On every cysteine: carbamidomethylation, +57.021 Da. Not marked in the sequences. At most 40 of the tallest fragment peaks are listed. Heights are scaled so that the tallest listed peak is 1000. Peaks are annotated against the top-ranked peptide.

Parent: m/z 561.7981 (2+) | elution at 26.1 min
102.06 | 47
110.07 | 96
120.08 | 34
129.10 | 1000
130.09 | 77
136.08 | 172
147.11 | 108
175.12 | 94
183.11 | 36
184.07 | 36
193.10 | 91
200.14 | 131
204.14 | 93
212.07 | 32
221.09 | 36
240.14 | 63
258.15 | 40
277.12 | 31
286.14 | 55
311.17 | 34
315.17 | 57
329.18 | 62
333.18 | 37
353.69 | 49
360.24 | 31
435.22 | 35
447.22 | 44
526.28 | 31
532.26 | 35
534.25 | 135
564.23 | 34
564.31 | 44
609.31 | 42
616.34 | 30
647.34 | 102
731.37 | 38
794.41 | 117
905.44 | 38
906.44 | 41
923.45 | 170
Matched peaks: 129.10 -> y1-H2O, 923.45 -> y8, 534.25 -> y5, 200.14 -> b2, 794.41 -> y7, 147.11 -> y1, 647.34 -> y6, 204.14 -> y2, 130.09 -> y1-NH3, 329.18 -> b3, 315.17 -> y3-H2O, 102.06 -> E immonium, 447.22 -> y4, 906.44 -> y8-H2O isotope, 905.44 -> y8-H2O, 333.18 -> y3, 183.11 -> b2-NH3, 311.17 -> b3-H2O, 120.08 -> F immonium, 526.28 -> y9^2+
First choice: AKEFLSNEGK - confident, 99%
Chemical formula: C49H79N13O17
Calculated monoisotopic mass: 1121.5717 Da
Intensity explained: 69%
Backbone bonds with an ion: 9 of 9
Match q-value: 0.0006
Protein: Uncharacterized protein (CAALFM_C202310WA, A0A1D8PGJ9)
Taxon: Candida albicans
Measured neutral mass: 1121.582 Da

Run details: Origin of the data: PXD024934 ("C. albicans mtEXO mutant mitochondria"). The sample material stems from Candida albicans. Sample details: material: isolated mitochondria; extract: FASP trypsin digest. The sample was digested using trypsin. The instrument in this experiment was LTQ Orbitrap Elite; ions were fragmented by HCD.